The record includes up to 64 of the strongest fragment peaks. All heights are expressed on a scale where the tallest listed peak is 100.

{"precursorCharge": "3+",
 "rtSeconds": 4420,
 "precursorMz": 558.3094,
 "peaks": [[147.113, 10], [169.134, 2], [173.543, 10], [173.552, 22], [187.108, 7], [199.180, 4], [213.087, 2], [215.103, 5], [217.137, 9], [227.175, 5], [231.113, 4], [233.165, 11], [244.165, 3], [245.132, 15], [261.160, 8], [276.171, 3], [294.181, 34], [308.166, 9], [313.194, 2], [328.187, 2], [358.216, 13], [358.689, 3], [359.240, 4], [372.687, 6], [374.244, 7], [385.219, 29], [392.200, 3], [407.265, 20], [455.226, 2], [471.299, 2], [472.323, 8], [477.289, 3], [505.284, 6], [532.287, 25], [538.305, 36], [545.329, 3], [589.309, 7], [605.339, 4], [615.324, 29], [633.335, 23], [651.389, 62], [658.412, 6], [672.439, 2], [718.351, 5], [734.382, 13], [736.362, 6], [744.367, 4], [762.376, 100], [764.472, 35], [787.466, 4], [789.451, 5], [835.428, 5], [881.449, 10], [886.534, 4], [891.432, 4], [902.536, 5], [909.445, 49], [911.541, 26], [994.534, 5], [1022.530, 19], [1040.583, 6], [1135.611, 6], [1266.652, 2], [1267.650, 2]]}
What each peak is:
147.113 → y1 +K
294.181 → y2 +F
407.265 → y3 +I
538.305 → y4 +M
651.389 → y5 +L
764.472 → y6 +L
911.541 → y7 +F
1040.583 → y8 +E
385.219 → b3 +RLD
532.287 → b4 +F
633.335 → b5 +T
762.376 → b6 +E
909.445 → b7 +F
455.226 → b7²⁺
1022.530 → b8 +L
1135.611 → b9 +L
1266.652 → b10 +M
276.171 → y2-H2O
615.324 → b5-H2O
308.166 → b5-H2O²⁺
744.367 → b6-H2O
372.687 → b6-H2O²⁺
891.432 → b7-H2O
605.339 → a5
734.382 → a6
881.449 → a7
994.534 → a8
199.180 → internal-LL-CO
217.137 → internal-LM-CO
227.175 → internal-LL
233.165 → internal-FL-CO
245.132 → internal-LM
261.160 → internal-FL
358.216 → internal-LLM
374.244 → internal-FLL
392.200 → internal-MIF
471.299 → internal-LLMI
505.284 → internal-FLLM
1267.650 → b10 iso1
First choice: RLDFTEFLLMIFK (confident, 98%)
Calculated monoisotopic mass: 1671.9058 Da; Explained intensity: 84%; Bonds covered: 10 of 12; Order taken from the database: R1-D3
Another precursor seems to contribute: DVLMISLTPK/2 at m/z 558.82, with b2 215.103, y2 244.165, b3 328.187, y5 545.329, y6 658.412, y7 789.451, y8 902.536

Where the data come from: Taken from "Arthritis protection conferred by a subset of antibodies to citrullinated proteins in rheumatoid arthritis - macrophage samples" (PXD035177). Material from Mus musculus was analysed. The peptides result from digestion with trypsin. MS2 spectra: HCD, acquired on Orbitrap Fusion Lumos.